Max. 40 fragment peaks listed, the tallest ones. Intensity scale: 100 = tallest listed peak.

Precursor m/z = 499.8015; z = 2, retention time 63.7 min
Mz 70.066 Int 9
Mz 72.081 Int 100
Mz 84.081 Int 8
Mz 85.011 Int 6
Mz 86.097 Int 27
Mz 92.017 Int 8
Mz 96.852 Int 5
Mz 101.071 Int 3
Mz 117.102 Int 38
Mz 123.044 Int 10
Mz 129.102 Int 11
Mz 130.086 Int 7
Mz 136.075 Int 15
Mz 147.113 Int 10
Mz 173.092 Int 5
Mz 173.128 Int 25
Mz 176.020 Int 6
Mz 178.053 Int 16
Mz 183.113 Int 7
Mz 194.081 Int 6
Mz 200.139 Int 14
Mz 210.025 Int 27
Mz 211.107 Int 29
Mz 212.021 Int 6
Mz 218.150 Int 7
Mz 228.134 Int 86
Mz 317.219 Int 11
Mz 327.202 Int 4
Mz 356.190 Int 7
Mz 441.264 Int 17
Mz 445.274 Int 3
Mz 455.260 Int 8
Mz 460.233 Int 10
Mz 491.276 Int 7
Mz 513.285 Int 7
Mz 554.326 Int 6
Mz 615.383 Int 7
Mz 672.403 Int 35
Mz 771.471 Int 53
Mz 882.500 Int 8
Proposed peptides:
1. VQVGGLQVAK - 99%
Monoisotopic mass: 997.5920 Da
Precursor error: -3.6 ppm
Matched intensity: 65%
Backbone bonds with an ion: 7 of 9
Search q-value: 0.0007
Order not shown by the fragments: V1-Q2, G5-L6
Peak assignments:
Mz 70.066 Int 9 "none"
Mz 72.081 Int 100 "V immonium"
Mz 84.081 Int 8 "K-NH3 immonium"
Mz 85.011 Int 6 "none"
Mz 86.097 Int 27 "L/I immonium"
Mz 92.017 Int 8 "none"
Mz 96.852 Int 5 "none"
Mz 101.071 Int 3 "Q immonium"
Mz 117.102 Int 38 "none"
Mz 123.044 Int 10 "none"
Mz 129.102 Int 11 "y1-H2O"
Mz 130.086 Int 7 "y1-NH3"
Mz 136.075 Int 15 "none"
Mz 147.113 Int 10 "y1"
Mz 173.092 Int 5 "none"
Mz 173.128 Int 25 "none"
Mz 176.020 Int 6 "none"
Mz 178.053 Int 16 "none"
Mz 183.113 Int 7 "none"
Mz 194.081 Int 6 "none"
Mz 200.139 Int 14 "a2"
Mz 210.025 Int 27 "none"
Mz 211.107 Int 29 "b2-NH3"
Mz 212.021 Int 6 "none"
Mz 218.150 Int 7 "y2"
Mz 228.134 Int 86 "b2"
Mz 317.219 Int 11 "y3"
Mz 327.202 Int 4 "b3"
Mz 356.190 Int 7 "int GGLQ"
Mz 441.264 Int 17 "none"
Mz 445.274 Int 3 "y4"
Mz 455.260 Int 8 "none"
Mz 460.233 Int 10 "none"
Mz 491.276 Int 7 "none"
Mz 513.285 Int 7 "none"
Mz 554.326 Int 6 "b6"
Mz 615.383 Int 7 "y6"
Mz 672.403 Int 35 "y7"
Mz 771.471 Int 53 "y8"
Mz 882.500 Int 8 "y9-NH3"

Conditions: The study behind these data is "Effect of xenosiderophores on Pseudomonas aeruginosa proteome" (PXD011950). The specimen is from Pseudomonas aeruginosa PAO1. Recorded for this sample: strain: PAO1; material: cell lysate; medium: iron-starvation medium. Proteolytic enzyme: trypsin. Instrument | Q Exactive.